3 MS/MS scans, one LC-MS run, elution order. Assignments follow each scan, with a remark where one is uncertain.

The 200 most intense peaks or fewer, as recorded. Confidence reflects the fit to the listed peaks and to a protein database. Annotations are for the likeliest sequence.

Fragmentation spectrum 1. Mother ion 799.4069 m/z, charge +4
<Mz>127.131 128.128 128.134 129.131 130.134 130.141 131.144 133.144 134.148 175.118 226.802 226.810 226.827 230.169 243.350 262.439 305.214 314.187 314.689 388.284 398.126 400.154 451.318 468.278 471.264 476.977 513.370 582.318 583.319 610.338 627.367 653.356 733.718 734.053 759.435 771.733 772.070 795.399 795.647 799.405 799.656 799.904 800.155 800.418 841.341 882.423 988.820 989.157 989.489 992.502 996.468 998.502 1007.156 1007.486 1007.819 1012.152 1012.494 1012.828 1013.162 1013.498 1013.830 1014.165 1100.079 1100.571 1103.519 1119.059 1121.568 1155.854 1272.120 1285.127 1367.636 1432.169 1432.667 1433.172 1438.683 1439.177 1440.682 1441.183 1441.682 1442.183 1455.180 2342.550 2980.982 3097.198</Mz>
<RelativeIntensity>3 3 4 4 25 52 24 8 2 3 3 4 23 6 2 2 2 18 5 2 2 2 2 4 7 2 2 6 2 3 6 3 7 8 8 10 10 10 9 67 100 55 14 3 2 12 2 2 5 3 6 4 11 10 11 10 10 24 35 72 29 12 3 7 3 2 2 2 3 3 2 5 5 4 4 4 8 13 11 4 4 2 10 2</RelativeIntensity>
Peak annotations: 175.118 is y1; 471.264 is y4; 627.367 is y5; 314.187 is y5^2; 1440.682 is y12; 1100.079 is y16^2; 733.718 is y16^3; 771.733 is y17^3; 468.278 is b1; 582.318 is b2; 653.356 is b3; 882.423 is b5; 996.468 is b6; 610.338 is y5-17; 1103.519 is y9-18; 992.502 is y14-17^2; 799.405 is precursor^4; 305.214 is whole tag; 127.131 is reporter ion; 128.128 is reporter ion; 128.134 is reporter ion; 129.131 is reporter ion; 130.134 is reporter ion; 130.141 is reporter ion; 131.144 is reporter ion; 133.144 is reporter ion; 134.148 is reporter ion; 314.689 is y5^2 M+1; 583.319 is b2 M+1; 734.053 is y16^3 M+1; 772.070 is y17^3 M+1; 799.656 is precursor^4 M+1; 799.904 is precursor^4 M+2; 800.155 is precursor^4 M+3; 1441.682 is y12 M+1
Peptide call: (+304.21)-YNANDNPTK(+304.21)QTAFSQ(+0.98)YDRPQAR
Estimated probability: 45%
Other possibilities: (+304.21)-YNANDNPTK(+304.21)Q(+0.98)TAFSQYDRPQAR (confidence 25%); another sequence or form (confidence 30%)
Measured neutral mass: 3193.598 Da

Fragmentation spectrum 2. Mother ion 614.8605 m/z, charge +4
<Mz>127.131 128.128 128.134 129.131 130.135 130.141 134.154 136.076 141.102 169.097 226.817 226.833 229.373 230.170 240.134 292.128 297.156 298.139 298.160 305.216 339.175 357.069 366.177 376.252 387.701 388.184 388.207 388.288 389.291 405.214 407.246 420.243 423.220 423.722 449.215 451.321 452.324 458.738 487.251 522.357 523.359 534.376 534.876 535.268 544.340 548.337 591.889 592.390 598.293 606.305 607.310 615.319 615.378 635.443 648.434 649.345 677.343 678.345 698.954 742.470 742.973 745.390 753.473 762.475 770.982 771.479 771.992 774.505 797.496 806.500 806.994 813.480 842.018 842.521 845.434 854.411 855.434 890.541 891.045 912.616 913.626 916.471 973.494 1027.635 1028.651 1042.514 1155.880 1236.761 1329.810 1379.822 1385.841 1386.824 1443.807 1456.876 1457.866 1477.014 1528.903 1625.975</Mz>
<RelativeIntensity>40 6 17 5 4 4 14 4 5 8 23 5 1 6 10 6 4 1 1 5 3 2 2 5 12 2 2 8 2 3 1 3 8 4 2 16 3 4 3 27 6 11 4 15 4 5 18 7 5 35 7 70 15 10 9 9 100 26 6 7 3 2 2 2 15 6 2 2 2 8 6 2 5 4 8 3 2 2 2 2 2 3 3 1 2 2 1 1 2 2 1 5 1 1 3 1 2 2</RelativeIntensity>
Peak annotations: 451.321 is y1; 522.357 is y2; 635.443 is y3; 534.376 is y4^2; 591.889 is y5^2; 648.434 is y6^2; 698.954 is y7^2; 742.470 is y8^2; 770.982 is y9^2; 806.500 is y10^2; 842.018 is y11^2; 890.541 is y12^2; 420.243 is b1; 535.268 is b2; 606.305 is b3; 677.343 is b4; 845.434 is b6; 916.471 is b7; 973.494 is b8; 762.475 is y9-17^2; 797.496 is y10-18^2; 1042.514 is b9-18; 649.345 is a4; 141.102 is int AP-28; 169.097 is int AP; 240.134 is int AAP; 297.156 is int PAAG; 548.337 is int DK(+304.21); 774.505 is int LDK(+304.21)I; 305.216 is whole tag; 127.131 is reporter ion; 128.128 is reporter ion; 128.134 is reporter ion; 129.131 is reporter ion; 130.135 is reporter ion; 130.141 is reporter ion; 134.154 is reporter ion; 298.160 is int PAAG M+1; 452.324 is y1 M+1; 523.359 is y2 M+1; 534.876 is y4^2 M+1; 592.390 is y5^2 M+1; 607.310 is b3 M+1; 678.345 is b4 M+1; 742.973 is y8^2 M+1; 771.479 is y9^2 M+1; 806.994 is y10^2 M+1; 842.521 is y11^2 M+1; 891.045 is y12^2 M+1
Peptide call: (+304.21)-DDAAPAAGSTLDK(+304.21)IAK(+304.21)
Estimated probability: 99%
Other possibilities: none close
Elemental formula: C89[13C]21H185N21[15N]6O34
Mass error: +1.0 ppm
Cleavages seen: 15 of 15
Measured neutral mass: 2455.413 Da
Order not shown by the fragments: none

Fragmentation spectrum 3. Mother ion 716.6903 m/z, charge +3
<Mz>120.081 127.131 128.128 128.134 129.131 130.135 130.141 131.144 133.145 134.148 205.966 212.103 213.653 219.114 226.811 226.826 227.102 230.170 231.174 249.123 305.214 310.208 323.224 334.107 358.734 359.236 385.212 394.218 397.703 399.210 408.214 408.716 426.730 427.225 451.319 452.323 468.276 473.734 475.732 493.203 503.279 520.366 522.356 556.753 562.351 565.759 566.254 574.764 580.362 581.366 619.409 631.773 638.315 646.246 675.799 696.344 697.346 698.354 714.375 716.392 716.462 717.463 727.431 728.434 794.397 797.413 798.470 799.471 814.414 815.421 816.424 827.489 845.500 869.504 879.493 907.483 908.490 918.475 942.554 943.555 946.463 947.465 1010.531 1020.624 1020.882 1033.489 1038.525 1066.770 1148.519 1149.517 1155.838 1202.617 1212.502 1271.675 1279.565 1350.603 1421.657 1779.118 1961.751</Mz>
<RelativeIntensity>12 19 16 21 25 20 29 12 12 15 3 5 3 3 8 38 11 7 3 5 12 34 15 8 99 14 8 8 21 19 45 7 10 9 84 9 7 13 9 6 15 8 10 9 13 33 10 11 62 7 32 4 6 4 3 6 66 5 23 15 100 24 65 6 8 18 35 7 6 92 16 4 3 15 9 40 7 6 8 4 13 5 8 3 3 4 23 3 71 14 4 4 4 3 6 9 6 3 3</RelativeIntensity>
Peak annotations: 451.319 is y1; 580.362 is y2; 727.431 is y3; 798.470 is y4; 869.504 is y5; 1202.617 is y8; 503.279 is b2; 714.375 is b4; 815.421 is b5; 946.463 is b6; 1033.489 is b7; 1148.519 is b8; 1279.565 is b9; 1350.603 is b10; 1421.657 is b11; 562.351 is y2-18; 697.346 is b4-17; 797.413 is b5-18; 212.103 is int PN; 219.114 is int AF; 334.107 is int MSD; 646.246 is int PNTMSD; 120.081 is imm(F); 305.214 is whole tag; 127.131 is reporter ion; 128.128 is reporter ion; 128.134 is reporter ion; 129.131 is reporter ion; 130.135 is reporter ion; 130.141 is reporter ion; 131.144 is reporter ion; 133.145 is reporter ion; 134.148 is reporter ion; 452.323 is y1 M+1; 581.366 is y2 M+1; 698.354 is b4-17 M+1; 728.434 is y3 M+1; 799.471 is y4 M+1; 816.424 is b5 M+1; 947.465 is b6 M+1; 1149.517 is b8 M+1
Peptide call: (+304.21)-Q(-17.03)SPNTMSDMAAFEK(+304.21)
Estimated probability: 65%
Other possibilities: (+304.21)-QSPN(-17.03)TMSDMAAFEK(+304.21) (confidence 10%); another sequence or form (confidence 25%)
Measured neutral mass: 2147.049 Da

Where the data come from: The digest was prepared with trypsin. MS used: Orbitrap Fusion Lumos.